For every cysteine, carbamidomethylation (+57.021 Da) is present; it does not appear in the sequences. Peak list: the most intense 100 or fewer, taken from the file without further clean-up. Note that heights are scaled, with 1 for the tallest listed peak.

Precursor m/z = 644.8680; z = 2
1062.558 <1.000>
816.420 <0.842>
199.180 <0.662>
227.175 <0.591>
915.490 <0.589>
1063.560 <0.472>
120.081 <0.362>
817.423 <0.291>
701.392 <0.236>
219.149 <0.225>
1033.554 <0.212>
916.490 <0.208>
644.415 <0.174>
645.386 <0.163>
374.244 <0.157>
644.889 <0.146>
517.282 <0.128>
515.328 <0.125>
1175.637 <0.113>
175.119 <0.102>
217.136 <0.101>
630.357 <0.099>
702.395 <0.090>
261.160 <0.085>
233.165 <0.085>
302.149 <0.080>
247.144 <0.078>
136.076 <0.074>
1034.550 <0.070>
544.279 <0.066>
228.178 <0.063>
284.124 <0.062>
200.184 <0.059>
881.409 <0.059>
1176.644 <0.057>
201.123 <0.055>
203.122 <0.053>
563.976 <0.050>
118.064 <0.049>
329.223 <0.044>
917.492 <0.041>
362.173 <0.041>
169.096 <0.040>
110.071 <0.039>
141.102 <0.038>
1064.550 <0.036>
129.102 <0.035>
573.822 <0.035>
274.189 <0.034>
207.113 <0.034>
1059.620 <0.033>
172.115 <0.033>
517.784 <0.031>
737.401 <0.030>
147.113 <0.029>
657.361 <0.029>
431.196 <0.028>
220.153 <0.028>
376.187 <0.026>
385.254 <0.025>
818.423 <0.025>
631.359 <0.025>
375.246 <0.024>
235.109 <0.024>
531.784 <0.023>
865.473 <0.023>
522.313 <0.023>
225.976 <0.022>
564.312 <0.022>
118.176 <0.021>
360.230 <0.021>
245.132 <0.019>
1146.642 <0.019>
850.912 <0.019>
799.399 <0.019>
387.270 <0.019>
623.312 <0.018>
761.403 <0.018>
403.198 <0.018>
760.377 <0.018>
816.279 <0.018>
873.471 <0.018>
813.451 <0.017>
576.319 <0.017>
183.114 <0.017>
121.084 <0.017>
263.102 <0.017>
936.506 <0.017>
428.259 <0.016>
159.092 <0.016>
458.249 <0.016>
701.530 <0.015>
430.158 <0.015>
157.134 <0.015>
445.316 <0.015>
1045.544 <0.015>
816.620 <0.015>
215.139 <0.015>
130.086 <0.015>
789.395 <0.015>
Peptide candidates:
1) ILFVDADQIVR [0.50]
2) IIFVDADQIVR [0.50]
Leucine and isoleucine cannot be told apart here.
Peak assignments, assuming the first:
Imm-F	120.081
Imm-F isotope	121.084
y1	175.119
a2	199.180
a2 isotope	200.184
int(FV-CO)	219.149
int(FV-CO) isotope	220.153
b2	227.175
b2 isotope	228.178
int(LF-CO)	233.165
int(FV)	247.144
int(LF)	261.160
y2	274.189
int(LFV)	360.230
int(FVD)	362.173
b3	374.244
b3 isotope	375.246
y3	387.270
int(DADQ)	430.158
y8^2	458.249
y4	515.328
y9^2	531.784
y5	630.357
y5 isotope	631.359
y6	701.392
y6 isotope	702.395
y7-NH3	799.399
y7	816.420
y7 isotope	817.423
y7 2nd isotope	818.423
y8	915.490
y8 isotope	916.490
y8 2nd isotope	917.492
y9	1062.558
y9 isotope	1063.560
y10	1175.637
y10 isotope	1176.644
Likely co-fragmented peptide: MIPADFLIPAQSQHPIR, charge 3, m/z 645.35; its peaks: b2 245.132, y3 385.254, y4 522.313, y6 737.401, y8 936.506, y9 1033.554, y10 1146.642

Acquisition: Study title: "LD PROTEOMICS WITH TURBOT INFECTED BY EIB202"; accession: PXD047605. The sample was prepared from Scophthalmus maximus. Experimental condition: material: liver lipid droplets; time: 48 hours post-injection; treatment: PBS injection (control). The peptides come from proteins digested with trypsin. The instrument in this experiment was Q Exactive HF; ions were fragmented by HCD.